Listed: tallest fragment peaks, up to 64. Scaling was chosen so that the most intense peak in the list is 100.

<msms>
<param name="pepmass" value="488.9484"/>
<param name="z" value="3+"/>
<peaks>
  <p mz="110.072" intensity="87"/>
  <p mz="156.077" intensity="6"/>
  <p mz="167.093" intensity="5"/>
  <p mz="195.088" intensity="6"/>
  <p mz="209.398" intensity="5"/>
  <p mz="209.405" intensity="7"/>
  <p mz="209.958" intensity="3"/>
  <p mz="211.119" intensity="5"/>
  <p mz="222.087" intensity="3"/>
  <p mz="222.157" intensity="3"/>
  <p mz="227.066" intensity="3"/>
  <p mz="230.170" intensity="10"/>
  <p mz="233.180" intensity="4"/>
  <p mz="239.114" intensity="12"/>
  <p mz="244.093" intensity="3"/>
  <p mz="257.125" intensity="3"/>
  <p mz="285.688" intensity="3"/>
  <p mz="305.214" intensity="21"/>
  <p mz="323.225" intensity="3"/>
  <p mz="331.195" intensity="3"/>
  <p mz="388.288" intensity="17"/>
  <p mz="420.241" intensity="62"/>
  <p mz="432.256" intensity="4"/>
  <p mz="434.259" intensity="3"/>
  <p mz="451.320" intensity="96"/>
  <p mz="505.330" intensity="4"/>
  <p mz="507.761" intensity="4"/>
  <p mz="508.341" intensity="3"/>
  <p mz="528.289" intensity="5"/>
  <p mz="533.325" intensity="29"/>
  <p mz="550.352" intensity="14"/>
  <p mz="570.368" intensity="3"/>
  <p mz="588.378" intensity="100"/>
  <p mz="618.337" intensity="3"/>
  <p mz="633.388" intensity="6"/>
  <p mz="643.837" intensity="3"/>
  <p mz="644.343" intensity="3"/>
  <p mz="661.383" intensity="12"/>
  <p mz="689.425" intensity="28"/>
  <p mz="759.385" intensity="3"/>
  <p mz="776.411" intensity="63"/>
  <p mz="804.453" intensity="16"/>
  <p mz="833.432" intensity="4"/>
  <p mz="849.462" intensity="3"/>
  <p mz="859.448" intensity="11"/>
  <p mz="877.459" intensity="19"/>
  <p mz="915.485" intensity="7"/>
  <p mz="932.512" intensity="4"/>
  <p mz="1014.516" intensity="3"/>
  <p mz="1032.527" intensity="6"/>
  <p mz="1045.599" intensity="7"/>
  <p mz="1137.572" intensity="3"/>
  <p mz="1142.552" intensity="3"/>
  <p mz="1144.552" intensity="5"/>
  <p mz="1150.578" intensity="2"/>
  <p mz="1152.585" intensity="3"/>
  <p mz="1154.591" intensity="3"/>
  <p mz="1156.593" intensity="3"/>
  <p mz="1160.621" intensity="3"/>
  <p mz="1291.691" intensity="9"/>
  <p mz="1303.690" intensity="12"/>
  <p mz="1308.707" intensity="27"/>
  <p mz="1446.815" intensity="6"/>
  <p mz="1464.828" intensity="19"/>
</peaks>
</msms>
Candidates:
  (+304.21)-DLQDTHK(+304.21) (99%)
Elemental formula: C51[13C]14H107N13[15N]4O20; Calculated mass: 1463.8229 Da; Error: +0.3 ppm; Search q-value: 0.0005; Protein match: Nebulette isoform X1 (NEBL, A0A9F2NVJ8)
Peak labels: 110.072 is immonium H, 211.119 is internal TH-CO, 239.114 is internal TH, 244.093 is internal QD, 305.214 is whole tag, 420.241 is b1+, 451.320 is y1+, 505.330 is a2+, 507.761 is b6++, 533.325 is b2+, 570.368 is y2-H2O+, 588.378 is y2+, 633.388 is a3+, 661.383 is b3+, 689.425 is y3+, 759.385 is b4-NH3+, 776.411 is b4+, 804.453 is y4+, 849.462 is a5+, 859.448 is b5-H2O+, 877.459 is b5+, 915.485 is y5-NH3+, 932.512 is y5+, 1014.516 is b6+, 1045.599 is y6+, 1464.828 is precursor+

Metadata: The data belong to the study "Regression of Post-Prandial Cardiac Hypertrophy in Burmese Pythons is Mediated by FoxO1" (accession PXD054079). Species of origin: Python bivittatus. The sample: material: heart ventricle tissue; mixed: pooled feeding timepoints (TMT multiplex). The digest was prepared with trypsin. The mass spectrometer was Q Exactive HF-X. Peaks come from MaxQuant's processed lists, in which most multiply charged fragments are given as 1+.